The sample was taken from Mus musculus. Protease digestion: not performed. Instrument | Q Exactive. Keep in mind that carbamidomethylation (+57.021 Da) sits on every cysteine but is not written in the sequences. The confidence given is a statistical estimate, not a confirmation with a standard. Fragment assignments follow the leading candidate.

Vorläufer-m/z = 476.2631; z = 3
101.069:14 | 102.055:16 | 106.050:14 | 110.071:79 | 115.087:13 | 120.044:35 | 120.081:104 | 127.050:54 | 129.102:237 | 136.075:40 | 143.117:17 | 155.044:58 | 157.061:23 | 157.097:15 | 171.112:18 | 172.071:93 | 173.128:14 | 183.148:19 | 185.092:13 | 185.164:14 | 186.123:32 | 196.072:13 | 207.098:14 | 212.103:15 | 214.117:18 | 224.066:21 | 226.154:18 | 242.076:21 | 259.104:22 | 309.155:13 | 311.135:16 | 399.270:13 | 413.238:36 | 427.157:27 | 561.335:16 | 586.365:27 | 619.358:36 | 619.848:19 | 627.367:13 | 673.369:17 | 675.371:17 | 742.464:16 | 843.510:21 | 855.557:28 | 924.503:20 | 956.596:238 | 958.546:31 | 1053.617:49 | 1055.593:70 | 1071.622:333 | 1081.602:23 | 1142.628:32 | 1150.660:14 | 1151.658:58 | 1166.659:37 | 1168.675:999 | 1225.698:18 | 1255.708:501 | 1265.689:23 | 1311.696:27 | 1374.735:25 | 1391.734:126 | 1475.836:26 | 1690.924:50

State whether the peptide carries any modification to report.
None.

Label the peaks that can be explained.
* 101.069 = immonium Q
* 155.044 = b2-NH3
* 157.097 = internal SP-CO
* 172.071 = b2
* 185.092 = internal SP
* 242.076 = b3-NH3
* 259.104 = b3
* 586.365 = y5
* 619.358 = y11-H2O²⁺
* 619.848 = y11-NH3²⁺
* 742.464 = y6
* 855.557 = y7
* 956.596 = y8
* 1053.617 = y9-H2O
* 1071.622 = y9
* 1150.660 = y10-H2O
* 1151.658 = y10-NH3
* 1168.675 = y10
* 1255.708 = y11

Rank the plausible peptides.
GNSPDTLRQGRLL
Confidence: very strong

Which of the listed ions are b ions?
b2 and b3.

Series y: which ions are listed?
y5, y6, y7, y8, y9, y10 and y11.